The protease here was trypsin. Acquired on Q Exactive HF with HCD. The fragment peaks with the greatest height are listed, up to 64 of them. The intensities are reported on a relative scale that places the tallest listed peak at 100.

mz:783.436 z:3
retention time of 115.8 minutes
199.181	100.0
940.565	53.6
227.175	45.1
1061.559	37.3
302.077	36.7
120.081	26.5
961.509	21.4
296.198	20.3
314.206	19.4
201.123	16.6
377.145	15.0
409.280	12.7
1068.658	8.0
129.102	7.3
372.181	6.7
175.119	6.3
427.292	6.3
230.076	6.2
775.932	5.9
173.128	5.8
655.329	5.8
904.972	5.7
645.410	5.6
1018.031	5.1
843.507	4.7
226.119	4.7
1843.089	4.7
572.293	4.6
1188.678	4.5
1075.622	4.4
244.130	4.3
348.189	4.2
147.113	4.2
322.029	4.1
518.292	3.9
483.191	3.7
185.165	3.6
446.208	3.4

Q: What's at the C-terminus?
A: R (arginine).

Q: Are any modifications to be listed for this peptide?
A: No modification to report.

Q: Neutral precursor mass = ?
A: 2347.286 Da, where the mass equals 3 times (m/z − 1.00728).

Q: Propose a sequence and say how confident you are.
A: IISIIEEFGYDKPPTPFLIR, 0.99

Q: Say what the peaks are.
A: 199.181 -> a2, 940.565 -> y8, 227.175 -> b2, 1061.559 -> y18^2, 120.081 -> imm. F, 961.509 -> y16^2, 296.198 -> b3-H2O, 314.206 -> b3, 201.123 -> int IS, 409.280 -> b4-H2O, 1068.658 -> y9, 175.119 -> y1, 427.292 -> b4, 775.932 -> y13^2, 173.128 -> int IS-CO, 904.972 -> y15^2, 645.410 -> y5, 843.507 -> y7, 244.130 -> int DK, 483.191 -> int FGYD